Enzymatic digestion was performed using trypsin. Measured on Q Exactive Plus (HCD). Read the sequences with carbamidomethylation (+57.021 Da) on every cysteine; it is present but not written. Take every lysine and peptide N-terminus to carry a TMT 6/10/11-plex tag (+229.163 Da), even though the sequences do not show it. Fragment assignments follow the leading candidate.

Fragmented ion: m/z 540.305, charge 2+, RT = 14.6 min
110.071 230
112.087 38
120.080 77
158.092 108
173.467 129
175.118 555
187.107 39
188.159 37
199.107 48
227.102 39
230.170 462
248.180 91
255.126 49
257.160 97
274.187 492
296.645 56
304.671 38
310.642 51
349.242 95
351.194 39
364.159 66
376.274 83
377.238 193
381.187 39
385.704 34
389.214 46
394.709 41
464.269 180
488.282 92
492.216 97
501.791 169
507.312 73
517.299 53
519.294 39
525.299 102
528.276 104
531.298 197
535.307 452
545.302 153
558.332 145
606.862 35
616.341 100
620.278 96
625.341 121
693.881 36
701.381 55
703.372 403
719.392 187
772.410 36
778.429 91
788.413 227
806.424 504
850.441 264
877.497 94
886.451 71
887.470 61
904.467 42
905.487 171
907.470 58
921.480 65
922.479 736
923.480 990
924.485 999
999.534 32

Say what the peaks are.
y1 (175.12), b6 (806.42), y2 (274.19), whole tag (230.17), b3 (535.31), y7 (703.37), b6-H2O (788.41), prec-H2O++ (531.30), b1 (377.24), b5 (719.39), b2 (464.27), b7 (905.49), y5 (545.30), y1-NH3 (158.09), y5-NH3 (528.28), y6 (616.34), y2-NH3 (257.16), a1 (349.24), a7 (877.50), a6 (778.43), imm. F (120.08), a3 (507.31), b5-H2O (701.38), b3-H2O (517.30), int SV (187.11), imm. R-NH3 (112.09)

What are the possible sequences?
FSAPSSVR (near certain)

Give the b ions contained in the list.
b1, b2, b3, b5, b6 and b7.